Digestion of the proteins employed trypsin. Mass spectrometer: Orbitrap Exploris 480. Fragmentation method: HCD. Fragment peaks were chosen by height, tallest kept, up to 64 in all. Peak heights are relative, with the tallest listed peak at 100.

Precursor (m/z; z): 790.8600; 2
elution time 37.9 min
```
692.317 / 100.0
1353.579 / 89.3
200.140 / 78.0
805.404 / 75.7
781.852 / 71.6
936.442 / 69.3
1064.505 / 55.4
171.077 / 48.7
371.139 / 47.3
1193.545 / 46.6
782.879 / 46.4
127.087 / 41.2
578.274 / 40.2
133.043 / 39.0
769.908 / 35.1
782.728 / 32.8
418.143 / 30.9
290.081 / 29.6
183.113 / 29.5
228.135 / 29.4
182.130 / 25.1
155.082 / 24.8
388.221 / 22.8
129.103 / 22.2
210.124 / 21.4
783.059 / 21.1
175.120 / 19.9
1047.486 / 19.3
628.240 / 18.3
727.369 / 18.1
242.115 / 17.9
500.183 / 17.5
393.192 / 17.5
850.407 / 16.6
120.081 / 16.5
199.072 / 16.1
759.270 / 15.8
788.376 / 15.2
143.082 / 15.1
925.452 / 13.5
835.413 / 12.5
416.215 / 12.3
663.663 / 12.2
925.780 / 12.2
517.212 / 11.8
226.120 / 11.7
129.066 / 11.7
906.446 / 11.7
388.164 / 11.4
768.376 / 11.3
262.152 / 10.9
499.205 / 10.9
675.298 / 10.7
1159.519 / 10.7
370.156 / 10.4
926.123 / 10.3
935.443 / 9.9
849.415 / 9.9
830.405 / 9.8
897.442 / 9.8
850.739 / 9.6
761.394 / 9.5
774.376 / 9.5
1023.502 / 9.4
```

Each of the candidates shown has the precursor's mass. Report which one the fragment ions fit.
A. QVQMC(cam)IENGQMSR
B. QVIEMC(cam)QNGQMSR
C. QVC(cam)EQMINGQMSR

Answer: C
The b and y ion matches total 7 for A, 7 for B and 13 for C.

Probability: 99%
Fragment assignments: immonium C(cam) = 133.043, y1 = 175.120, a2 = 200.140, b2-H2O = 210.124, b2 = 228.135, y2 = 262.152, internal-C(cam)E = 290.081, b3-H2O = 370.156, b3-NH3 = 371.139, b3 = 388.164, y3 = 393.192, internal-C(cam)EQ = 418.143, b4-H2O = 499.205, b4-NH3 = 500.183, b4 = 517.212, y5 = 578.274, b5-NH3 = 628.240, y6-NH3 = 675.298, y6 = 692.317, precursor-H2O++ = 781.852, y7-NH3 = 788.376, y7 = 805.404, y8 = 936.442, y9-NH3 = 1047.486, y9 = 1064.505, y10 = 1193.545, y11 = 1353.579